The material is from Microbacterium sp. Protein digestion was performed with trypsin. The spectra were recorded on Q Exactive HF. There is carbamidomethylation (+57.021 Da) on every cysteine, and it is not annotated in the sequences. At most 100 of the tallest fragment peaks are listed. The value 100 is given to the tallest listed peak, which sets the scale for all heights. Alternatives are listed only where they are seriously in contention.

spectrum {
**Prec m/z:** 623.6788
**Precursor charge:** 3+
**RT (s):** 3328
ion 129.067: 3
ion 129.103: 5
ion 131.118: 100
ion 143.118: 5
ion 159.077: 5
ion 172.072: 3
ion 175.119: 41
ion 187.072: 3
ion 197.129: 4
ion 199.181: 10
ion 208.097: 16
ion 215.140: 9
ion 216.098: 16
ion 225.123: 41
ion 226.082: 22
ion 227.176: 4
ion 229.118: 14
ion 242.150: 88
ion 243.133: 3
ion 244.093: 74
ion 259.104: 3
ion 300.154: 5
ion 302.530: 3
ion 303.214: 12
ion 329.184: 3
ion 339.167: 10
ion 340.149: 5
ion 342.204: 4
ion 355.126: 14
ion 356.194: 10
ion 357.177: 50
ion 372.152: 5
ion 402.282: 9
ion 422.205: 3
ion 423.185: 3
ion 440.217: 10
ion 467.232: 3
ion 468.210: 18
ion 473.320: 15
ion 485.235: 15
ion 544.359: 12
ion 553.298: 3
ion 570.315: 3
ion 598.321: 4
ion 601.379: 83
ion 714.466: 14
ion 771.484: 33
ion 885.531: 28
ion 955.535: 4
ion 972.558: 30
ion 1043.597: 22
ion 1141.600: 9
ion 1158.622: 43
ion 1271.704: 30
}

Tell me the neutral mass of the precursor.
1868.015 Da, the result of (m/z minus 1.00728) times 3.

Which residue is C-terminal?
R (arginine).

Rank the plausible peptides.
LQNEILDASNGLGAAVKR
Confidence: high, 99%
Alternatives: none found

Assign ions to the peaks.
175.119 is y1; 303.214 is y2; 402.282 is y3; 473.320 is y4; 544.359 is y5; 601.379 is y6; 714.466 is y7; 771.484 is y8; 885.531 is y9; 972.558 is y10; 1043.597 is y11; 1158.622 is y12; 1271.704 is y13; 242.150 is b2; 356.194 is b3; 485.235 is b4; 598.321 is b5; 955.535 is y10-NH3; 1141.600 is y12-NH3; 225.123 is b2-NH3; 339.167 is b3-NH3; 468.210 is b4-NH3; 129.067 is internal GA; 159.077 is internal AS; 172.072 is internal NG; 187.072 is internal DA; 199.181 is internal IL-CO; 215.140 is internal EI-CO; 216.098 is internal NE-CO; 226.082 is internal NE-H2O; 227.176 is internal IL; 229.118 is internal LD; 243.133 is internal EI; 244.093 is internal NE; 259.104 is internal SNG; 300.154 is internal LDA; 342.204 is internal ILD; 357.177 is internal NEI; 372.152 is internal QNE

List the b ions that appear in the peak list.
b2, b3, b4 and b5.